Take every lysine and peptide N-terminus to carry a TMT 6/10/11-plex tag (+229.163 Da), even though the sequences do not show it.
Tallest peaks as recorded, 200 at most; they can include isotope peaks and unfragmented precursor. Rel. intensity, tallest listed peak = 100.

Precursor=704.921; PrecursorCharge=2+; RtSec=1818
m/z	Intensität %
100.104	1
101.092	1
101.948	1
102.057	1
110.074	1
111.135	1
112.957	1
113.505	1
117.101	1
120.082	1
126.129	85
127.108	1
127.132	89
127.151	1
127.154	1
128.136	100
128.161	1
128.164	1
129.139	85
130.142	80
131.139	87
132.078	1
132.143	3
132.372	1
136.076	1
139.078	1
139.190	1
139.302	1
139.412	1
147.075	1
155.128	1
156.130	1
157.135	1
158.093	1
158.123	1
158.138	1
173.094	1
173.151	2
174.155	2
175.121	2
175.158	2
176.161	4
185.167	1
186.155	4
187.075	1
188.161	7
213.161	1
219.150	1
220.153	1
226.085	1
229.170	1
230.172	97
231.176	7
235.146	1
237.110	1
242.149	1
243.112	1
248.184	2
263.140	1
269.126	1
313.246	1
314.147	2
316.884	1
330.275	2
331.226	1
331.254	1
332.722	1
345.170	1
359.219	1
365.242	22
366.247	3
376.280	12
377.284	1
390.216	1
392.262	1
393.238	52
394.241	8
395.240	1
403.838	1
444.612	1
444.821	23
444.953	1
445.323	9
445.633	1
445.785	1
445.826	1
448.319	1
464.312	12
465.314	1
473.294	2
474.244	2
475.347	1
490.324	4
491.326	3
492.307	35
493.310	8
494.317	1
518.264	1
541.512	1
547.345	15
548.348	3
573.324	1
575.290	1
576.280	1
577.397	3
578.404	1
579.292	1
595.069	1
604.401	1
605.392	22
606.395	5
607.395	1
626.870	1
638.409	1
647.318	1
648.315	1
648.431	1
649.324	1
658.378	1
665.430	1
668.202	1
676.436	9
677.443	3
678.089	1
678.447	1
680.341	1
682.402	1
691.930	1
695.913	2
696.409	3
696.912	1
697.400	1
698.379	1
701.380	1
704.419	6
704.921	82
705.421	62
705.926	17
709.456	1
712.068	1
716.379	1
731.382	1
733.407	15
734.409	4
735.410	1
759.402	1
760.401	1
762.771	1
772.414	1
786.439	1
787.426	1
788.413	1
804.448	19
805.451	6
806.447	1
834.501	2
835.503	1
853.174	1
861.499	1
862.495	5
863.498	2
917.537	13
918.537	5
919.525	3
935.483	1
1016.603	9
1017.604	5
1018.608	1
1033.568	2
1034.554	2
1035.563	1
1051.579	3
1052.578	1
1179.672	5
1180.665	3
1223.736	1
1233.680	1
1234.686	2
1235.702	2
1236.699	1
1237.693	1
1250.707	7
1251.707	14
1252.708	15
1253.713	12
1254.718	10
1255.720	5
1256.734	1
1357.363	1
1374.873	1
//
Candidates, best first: {"YVLAGEGNK": "99%"}
Molecular formula: C58[13C]8H107N13[15N]2O18
Intensity explained: 84%
Cleavages seen: 7 of 8
Observed mass: 1407.827 Da
Order not shown by the fragments: G5-E6
Labelled peaks: 102.057 is immonium E, 126.129 is reporter, 127.132 is reporter, 128.136 is reporter, 129.139 is reporter, 130.142 is reporter, 131.139 is reporter, 132.143 is reporter M+1, 136.076 is immonium Y, 185.167 is int. VL-CO, 187.075 is int. GE, 213.161 is int. VL, 230.172 is intact tag, 231.176 is intact tag M+1, 365.242 is a1, 366.247 is a1 M+1, 376.280 is y1, 377.284 is y1 M+1, 393.238 is b1, 394.241 is b1 M+1, 464.312 is a2, 465.314 is a2 M+1, 473.294 is y2-NH3, 490.324 is y2, 491.326 is y2 M+1, 492.307 is b2, 493.310 is b2 M+1, 494.317 is b2 M+2, 547.345 is y3, 548.348 is y3 M+1, 577.397 is a3, 578.404 is a3 M+1, 605.392 is b3, 606.395 is b3 M+1, 607.395 is b3 M+2, 648.431 is a4, 658.378 is y4-H2O, 676.436 is b4, 677.443 is b4 M+1, 678.447 is b4 M+2, 695.913 is precursor-H2O^2, 696.409 is precursor-NH3^2, 696.912 is precursor-NH3^2 M+1, 704.921 is precursor^2, 705.421 is precursor^2 M+1, 705.926 is precursor^2 M+2, 716.379 is y5-NH3, 733.407 is y5, 734.409 is y5 M+1, 735.410 is y5 M+2, 786.439 is y6-H2O, 787.426 is y6-NH3, 804.448 is y6, 805.451 is y6 M+1, 806.447 is y6 M+2, 834.501 is a6, 835.503 is a6 M+1, 862.495 is b6, 863.498 is b6 M+1, 917.537 is y7, 918.537 is y7 M+1, 919.525 is b7, 1016.603 is y8, 1017.604 is y8 M+1, 1018.608 is y8 M+2, 1033.568 is b8

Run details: The digestion used trypsin. How were the ions fragmented? By HCD.